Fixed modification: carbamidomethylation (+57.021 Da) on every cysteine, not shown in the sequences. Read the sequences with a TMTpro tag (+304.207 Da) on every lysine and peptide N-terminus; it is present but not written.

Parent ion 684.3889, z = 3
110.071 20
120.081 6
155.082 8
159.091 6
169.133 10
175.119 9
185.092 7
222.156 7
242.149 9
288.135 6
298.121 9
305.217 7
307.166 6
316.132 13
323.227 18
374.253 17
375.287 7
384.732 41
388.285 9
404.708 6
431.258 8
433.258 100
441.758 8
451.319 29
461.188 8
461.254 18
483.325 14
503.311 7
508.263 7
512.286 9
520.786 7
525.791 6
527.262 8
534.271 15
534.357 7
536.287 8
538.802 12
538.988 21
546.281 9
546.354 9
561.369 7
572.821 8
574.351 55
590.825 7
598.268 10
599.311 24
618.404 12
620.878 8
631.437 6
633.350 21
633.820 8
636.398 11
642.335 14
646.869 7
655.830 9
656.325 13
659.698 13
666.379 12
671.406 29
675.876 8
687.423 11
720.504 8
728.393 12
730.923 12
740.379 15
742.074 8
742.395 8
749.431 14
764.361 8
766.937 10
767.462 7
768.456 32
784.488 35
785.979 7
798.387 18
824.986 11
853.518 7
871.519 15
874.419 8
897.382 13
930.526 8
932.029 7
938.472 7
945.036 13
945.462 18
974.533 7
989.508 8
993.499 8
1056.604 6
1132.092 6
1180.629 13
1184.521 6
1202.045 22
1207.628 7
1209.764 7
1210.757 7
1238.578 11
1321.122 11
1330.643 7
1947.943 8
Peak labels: 451.32 [y1]; 768.46 [y4]; 384.73 [y4^2]; 433.26 [y5^2]; 1180.63 [y8]; 590.83 [y8^2]; 503.31 [b2]; 574.35 [b3]; 671.41 [b4]; 784.49 [b5]; 871.52 [b6]; 546.35 [a3]; 298.12 [int. SPM-H2O]; 316.13 [int. SPM]
Peptide matches:
1) PTAPLSPMSPPGYK 99%
PTMs: only the fixed ones
Molecular formula: C82[13C]14H153N17[15N]4O25S
Precursor error: +1.5 ppm
Explained intensity: 31%
Bond coverage: 8 of 13
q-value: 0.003
Taxon: Homo sapiens
Neutral mass: 2050.145 Da
Cleavage: one end was not made by the enzyme
Stretches of unproven order: P1-T2, P7-S9, P11-Y13

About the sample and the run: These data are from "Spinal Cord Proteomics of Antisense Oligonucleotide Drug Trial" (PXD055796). The sample was prepared from Homo sapiens. Sample details: run type: fraction series; material: spinal cord tissue; extract: high-pH reversed-phase peptide fraction; fraction: 24. Proteins were subjected to digestion with trypsin. Fragmentation by HCD; spectra measured on Orbitrap Astral.